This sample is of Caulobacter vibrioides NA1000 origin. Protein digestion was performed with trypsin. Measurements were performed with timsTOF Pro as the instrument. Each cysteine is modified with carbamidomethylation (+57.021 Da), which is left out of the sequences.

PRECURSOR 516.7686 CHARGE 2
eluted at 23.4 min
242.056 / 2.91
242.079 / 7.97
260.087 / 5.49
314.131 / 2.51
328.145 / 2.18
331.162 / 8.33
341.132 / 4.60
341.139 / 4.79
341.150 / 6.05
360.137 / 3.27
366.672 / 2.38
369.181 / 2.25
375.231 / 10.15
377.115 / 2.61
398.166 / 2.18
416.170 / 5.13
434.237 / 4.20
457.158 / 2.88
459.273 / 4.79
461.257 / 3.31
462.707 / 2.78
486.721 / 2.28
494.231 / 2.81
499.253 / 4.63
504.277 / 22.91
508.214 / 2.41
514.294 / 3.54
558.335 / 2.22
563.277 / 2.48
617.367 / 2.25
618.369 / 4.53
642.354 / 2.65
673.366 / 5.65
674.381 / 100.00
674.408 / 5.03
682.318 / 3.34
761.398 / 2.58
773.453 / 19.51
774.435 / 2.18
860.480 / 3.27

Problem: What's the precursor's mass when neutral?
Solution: 1031.523 Da. Working: subtract the proton mass 1.00728 from the m/z, then multiply by 2.

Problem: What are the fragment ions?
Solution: {"b3-H2O": 242.079, "b3": 260.087, "b4-H2O": 341.150, "y3": 375.231, "b5-H2O": 398.166, "b5": 416.170, "y4": 504.277, "y5": 617.367, "y6": 674.381, "y7": 773.453, "y8": 860.480}

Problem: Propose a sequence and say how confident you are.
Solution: DGSVGLETVR
Reliability: 99%
Also possible: -

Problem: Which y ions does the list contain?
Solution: y3, y4, y5, y6, y7 and y8.

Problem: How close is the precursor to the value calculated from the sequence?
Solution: theoretical_mz=516.7696; error=-2.0 ppm.